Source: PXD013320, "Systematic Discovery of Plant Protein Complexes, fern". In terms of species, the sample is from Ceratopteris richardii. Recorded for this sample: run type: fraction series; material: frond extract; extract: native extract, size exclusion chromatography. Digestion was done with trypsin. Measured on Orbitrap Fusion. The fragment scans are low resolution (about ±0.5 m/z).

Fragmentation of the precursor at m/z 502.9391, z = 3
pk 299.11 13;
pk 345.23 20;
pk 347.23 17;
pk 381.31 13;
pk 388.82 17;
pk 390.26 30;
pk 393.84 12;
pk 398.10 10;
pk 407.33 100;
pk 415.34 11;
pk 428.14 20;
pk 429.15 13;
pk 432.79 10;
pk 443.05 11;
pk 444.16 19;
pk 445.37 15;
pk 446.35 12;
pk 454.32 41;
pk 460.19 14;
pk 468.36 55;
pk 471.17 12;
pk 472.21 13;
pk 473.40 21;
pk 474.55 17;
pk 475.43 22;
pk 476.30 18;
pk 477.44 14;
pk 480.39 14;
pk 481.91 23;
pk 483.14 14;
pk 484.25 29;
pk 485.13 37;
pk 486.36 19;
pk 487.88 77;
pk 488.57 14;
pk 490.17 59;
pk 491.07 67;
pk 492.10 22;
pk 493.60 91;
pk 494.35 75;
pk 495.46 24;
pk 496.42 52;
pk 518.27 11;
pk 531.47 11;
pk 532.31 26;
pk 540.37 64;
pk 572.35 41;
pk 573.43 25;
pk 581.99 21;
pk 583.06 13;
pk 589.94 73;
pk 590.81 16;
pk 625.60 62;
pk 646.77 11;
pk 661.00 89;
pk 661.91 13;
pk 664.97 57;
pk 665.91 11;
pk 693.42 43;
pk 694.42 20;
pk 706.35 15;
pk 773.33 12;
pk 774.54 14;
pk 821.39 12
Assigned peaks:
345.23 → y3 +GLR
444.16 → y4 +V
572.35 → y6 +AG
407.33 → y8²⁺ +QL
540.37 → y10²⁺ +EH
589.94 → y11²⁺ +V
625.60 → y12²⁺ +A
661.00 → y13²⁺ +A
428.14 → b5
468.36 → b9²⁺
532.31 → b11²⁺ +AG
581.99 → b12²⁺ +V
Proposed peptide: ADAAVEHQLAGVGLR [99%]
Chemical formula: C64H107N21O21
Calculated mass: 1505.7950 Da
Precursor mass error: +0.3 ppm
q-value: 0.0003
Source protein: Chalcone isomerase domain-containing protein (KP509_20G092200, A0A8T2SLA4)
Species: Ceratopteris richardii
Stretches of unproven order: A1-D2, E6-H7, Q8-L9, A10-G11, G13-R15